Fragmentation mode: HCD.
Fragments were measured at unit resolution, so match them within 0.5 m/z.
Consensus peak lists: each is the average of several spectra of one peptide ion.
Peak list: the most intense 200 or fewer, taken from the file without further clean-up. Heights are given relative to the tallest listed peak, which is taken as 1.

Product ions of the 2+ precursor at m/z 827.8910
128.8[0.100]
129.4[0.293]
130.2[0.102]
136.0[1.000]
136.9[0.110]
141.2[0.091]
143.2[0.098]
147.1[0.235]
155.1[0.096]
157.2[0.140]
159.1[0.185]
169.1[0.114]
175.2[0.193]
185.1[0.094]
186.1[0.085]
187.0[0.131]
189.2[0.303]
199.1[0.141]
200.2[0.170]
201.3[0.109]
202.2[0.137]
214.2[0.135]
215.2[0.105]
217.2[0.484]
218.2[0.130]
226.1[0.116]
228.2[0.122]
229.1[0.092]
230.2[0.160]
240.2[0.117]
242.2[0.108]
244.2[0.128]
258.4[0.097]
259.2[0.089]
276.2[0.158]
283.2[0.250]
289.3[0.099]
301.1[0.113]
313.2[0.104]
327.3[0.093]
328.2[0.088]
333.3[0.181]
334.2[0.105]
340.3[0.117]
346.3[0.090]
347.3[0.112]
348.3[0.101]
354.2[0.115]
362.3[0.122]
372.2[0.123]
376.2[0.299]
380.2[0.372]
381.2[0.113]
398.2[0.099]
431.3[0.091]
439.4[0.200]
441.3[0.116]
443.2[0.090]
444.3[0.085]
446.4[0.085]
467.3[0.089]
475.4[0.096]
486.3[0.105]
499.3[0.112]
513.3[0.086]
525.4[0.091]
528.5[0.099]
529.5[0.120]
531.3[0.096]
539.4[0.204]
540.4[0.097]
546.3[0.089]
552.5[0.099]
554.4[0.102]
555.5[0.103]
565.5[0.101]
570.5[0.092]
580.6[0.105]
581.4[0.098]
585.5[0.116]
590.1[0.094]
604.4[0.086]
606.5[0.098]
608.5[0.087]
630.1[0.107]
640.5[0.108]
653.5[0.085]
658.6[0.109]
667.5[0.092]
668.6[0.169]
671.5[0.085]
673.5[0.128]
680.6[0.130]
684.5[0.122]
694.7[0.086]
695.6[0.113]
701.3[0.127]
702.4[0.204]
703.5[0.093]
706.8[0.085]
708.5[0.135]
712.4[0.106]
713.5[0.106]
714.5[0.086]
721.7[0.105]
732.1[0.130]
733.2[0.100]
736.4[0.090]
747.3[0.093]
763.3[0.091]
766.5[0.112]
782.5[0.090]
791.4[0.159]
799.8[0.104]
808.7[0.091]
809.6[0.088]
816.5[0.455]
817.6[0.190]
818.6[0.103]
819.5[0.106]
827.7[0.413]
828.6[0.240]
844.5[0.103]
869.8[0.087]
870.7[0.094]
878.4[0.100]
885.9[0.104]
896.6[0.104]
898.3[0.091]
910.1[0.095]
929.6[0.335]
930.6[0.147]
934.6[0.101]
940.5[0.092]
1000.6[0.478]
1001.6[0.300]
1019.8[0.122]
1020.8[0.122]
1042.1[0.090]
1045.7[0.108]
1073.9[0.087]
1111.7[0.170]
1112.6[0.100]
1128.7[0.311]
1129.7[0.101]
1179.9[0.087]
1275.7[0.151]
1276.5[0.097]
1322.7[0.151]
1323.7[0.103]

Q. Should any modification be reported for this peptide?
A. The answer is no.

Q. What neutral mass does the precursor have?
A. 1653.767 Da, where the mass equals 2 times (m/z − 1.00728).

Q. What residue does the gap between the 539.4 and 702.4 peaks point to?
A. With a residue mass of 163.1, tyrosine (Y) matches the gap of 163.0.

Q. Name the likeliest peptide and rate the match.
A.
1) SEYFQAINYYSAAK, probability 0.99

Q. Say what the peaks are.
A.
b2 217.2
y9 1000.6
y7 816.5
b3 380.2
y8 929.6
y10 1128.7
a2 189.2
y9 M+1 1001.6
y4 376.2
y1 147.1
y5 539.4
y6 702.4
y7 M+1 817.6
y10-NH3 1111.7
y11 1275.7
y8 M+1 930.6
b2-H2O 199.1
b6-H2O 708.5
y2 218.2
b3-H2O 362.3
b3 M+1 381.2
a4 499.3
y1-NH3 130.2
y10 M+1 1129.7
y10-NH3 M+1 1112.6
y3 289.3
y5 M+1 540.4
y11 M+1 1276.5
y6 M+1 703.5

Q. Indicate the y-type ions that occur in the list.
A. y1, y2, y3, y4, y5, y6, y7, y8, y9, y10 and y11.

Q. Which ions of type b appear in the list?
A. b2 and b3.

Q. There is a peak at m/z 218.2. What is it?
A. m/z 218.2 is y2: the last 2 residues (AK), charge 1+.